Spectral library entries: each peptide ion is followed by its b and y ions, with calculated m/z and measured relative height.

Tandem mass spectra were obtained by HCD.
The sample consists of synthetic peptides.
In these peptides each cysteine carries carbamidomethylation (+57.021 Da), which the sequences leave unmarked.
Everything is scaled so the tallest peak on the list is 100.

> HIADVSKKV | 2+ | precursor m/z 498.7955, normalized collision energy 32
BEGIN PEAKS
118.086,11% (y1)
246.181,59% (y2)
251.150,100% (b2)
322.187,16% (b3)
437.214,36% (b4)
440.256,43% (b8++)
536.283,34% (b5)
560.377,11% (y5)
623.315,19% (b6)
746.441,83% (y7)
751.410,34% (b7)
859.525,20% (y8)
END PEAKS

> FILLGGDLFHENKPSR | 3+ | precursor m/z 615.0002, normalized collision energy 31
BEGIN PEAKS
175.119,4% (y1)
261.160,46% (b2)
359.204,12% (y3)
374.244,19% (b3)
434.225,6% (y7++)
507.759,4% (y8++)
564.301,11% (y9++)
601.342,6% (y5)
621.815,2% (y10++)
650.326,11% (y11++)
678.836,90% (y12++)
716.398,1% (b7)
730.384,7% (y6)
735.378,68% (y13++)
791.920,100% (y14++)
848.462,4% (y15++)
867.443,11% (y7)
1014.512,5% (y8)
1127.596,2% (y9)
1356.666,3% (y12)
END PEAKS

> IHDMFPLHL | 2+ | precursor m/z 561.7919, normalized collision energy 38
BEGIN PEAKS
132.102,5% (y1)
251.150,84% (b2)
269.161,100% (y2)
366.177,31% (b3)
382.245,5% (y3)
479.298,33% (y4)
497.218,10% (b4)
505.250,10% (y8++)
626.366,10% (y5)
644.286,18% (b5)
741.339,38% (b6)
854.423,5% (b7)
872.433,14% (y7)
END PEAKS

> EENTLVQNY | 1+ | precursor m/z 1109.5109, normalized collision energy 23
BEGIN PEAKS
182.081,2% (y1)
259.092,1% (b2)
296.124,8% (y2)
373.135,4% (b3)
424.183,48% (y3)
474.183,11% (b4)
523.251,42% (y4)
587.267,57% (b5)
636.335,12% (y5)
686.336,100% (b6)
737.383,9% (y6)
814.394,41% (b7)
851.426,9% (y7)
928.437,31% (b8)
END PEAKS

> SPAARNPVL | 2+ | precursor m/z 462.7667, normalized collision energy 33
BEGIN PEAKS
132.102,6% (y1)
185.092,17% (b2)
231.170,1% (y2)
242.137,1% (b5++)
256.129,6% (b3)
299.159,27% (b6++)
327.166,1% (b4)
328.223,3% (y3)
347.685,25% (b7++)
397.219,2% (b8++)
419.251,8% (y8++)
442.266,1% (y4)
483.267,5% (b5)
597.310,100% (b6)
669.404,17% (y6)
694.363,1% (b7)
740.441,40% (y7)
793.432,6% (b8)
837.494,3% (y8)
END PEAKS

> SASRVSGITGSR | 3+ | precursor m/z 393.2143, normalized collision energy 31
BEGIN PEAKS
159.076,24% (b2)
175.119,47% (y1)
210.614,10% (y4++)
319.172,43% (y3)
420.220,85% (y4)
501.278,15% (b5)
510.283,100% (y10++)
533.304,20% (y5)
545.802,22% (y11++)
590.326,12% (y6)
645.331,58% (b7)
677.358,9% (y7)
758.416,10% (b8)
END PEAKS

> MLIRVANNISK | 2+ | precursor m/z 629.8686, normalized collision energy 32
BEGIN PEAKS
147.113,27% (y1)
234.145,63% (y2)
245.132,15% (b2)
347.229,7% (y3)
399.736,5% (b7++)
456.758,20% (b8++)
461.272,3% (y4)
507.806,2% (y9++)
513.300,1% (b9++)
514.317,6% (b4)
556.816,6% (b10++)
564.348,1% (y10++)
575.315,3% (y5)
613.385,2% (b5)
646.352,3% (y6)
684.423,10% (b6)
745.420,4% (y7)
798.465,31% (b7)
901.521,1% (y8)
912.508,100% (b8)
1014.605,5% (y9)
1025.592,28% (b9)
1112.625,21% (b10)
1127.690,1% (y10)
END PEAKS

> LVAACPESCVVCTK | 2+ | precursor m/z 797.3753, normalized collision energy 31
BEGIN PEAKS
147.113,3% (y1)
213.160,45% (b2)
248.160,4% (y2)
284.197,45% (b3)
355.234,14% (b4)
408.191,23% (y3)
507.260,18% (y4)
515.265,3% (b5)
540.247,17% (y9++)
606.328,4% (y5)
620.262,22% (y10++)
766.359,11% (y6)
853.391,11% (y7)
1079.486,100% (y9)
1239.517,19% (y10)
1310.554,4% (y11)
1381.591,9% (y12)
END PEAKS

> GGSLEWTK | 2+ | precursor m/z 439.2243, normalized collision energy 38
BEGIN PEAKS
115.050,20% (b2)
147.113,100% (y1)
202.082,23% (b3)
248.160,85% (y2)
434.240,63% (y3)
563.282,79% (y4)
676.366,27% (y5)
763.398,12% (y6)
END PEAKS

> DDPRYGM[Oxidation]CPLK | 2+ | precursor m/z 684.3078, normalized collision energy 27
BEGIN PEAKS
147.113,1% (y1)
231.061,1% (b2)
260.197,1% (y2)
357.250,1% (y3)
484.215,1% (b4)
506.187,1% (b8++)
517.280,1% (y4)
554.713,1% (b9++)
569.281,100% (y9++)
611.255,1% (b10++)
626.794,2% (y10++)
647.278,1% (b5)
664.316,1% (y5)
721.337,1% (y6)
851.335,1% (b7)
884.400,1% (y7)
1011.366,1% (b8)
1137.554,1% (y9)
1221.503,1% (b10)
END PEAKS

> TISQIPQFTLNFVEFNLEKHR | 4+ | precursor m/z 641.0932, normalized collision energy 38
BEGIN PEAKS
175.119,52% (y1)
215.139,89% (b2)
228.138,26% (y5+++)
312.178,40% (y2)
398.725,10% (y6++)
430.230,43% (b4)
440.273,36% (y3)
472.259,30% (y7++)
536.780,25% (y8++)
543.314,39% (b5)
569.315,45% (y4)
586.315,30% (y9++)
659.849,23% (y10++)
682.399,36% (y5)
716.870,36% (y11++)
768.425,13% (b7)
773.412,24% (y12++)
796.442,47% (y6)
823.936,17% (y13++)
897.470,28% (y14++)
943.511,81% (y7)
1010.026,13% (y16++)
1072.553,100% (y8)
1171.622,51% (y9)
1318.690,20% (y10)
1432.733,22% (y11)
END PEAKS